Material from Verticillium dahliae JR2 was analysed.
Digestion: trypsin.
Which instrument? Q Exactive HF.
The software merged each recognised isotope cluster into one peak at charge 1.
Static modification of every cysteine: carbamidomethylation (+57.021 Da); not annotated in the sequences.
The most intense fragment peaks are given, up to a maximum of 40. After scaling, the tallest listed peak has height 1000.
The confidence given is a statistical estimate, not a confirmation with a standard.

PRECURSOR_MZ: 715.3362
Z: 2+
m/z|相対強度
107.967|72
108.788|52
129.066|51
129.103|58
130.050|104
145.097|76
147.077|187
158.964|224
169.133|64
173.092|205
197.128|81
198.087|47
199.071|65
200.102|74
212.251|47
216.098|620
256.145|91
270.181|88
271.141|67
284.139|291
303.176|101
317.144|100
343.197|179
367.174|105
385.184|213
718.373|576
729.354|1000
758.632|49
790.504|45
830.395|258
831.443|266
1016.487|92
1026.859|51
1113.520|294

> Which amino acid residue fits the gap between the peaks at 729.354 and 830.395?
The spacing of 101.041 matches threonine (T), whose residue mass is 101.048.

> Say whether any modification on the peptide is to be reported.
No.

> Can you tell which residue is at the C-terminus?
R, that is, arginine.

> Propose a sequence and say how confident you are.
TNTPWTPAEEQR [very high, 99%]

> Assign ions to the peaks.
- 198.087: b(2)-H2O
- 199.071: b(2)-NH3
- 216.098: b(2)
- 256.145: int(PW-CO)
- 284.139: int(PW)
- 303.176: y(2)
- 317.144: b(3)
- 367.174: int(TPW-H2O)
- 385.184: int(TPW)
- 729.354: y(6)
- 830.395: y(7)
- 1016.487: y(8)
- 1113.520: y(9)

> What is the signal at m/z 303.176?
At m/z 303.176: y(2), corresponding to the last 2 residues (QR), charge 1+.

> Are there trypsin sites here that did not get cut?
No missed sites.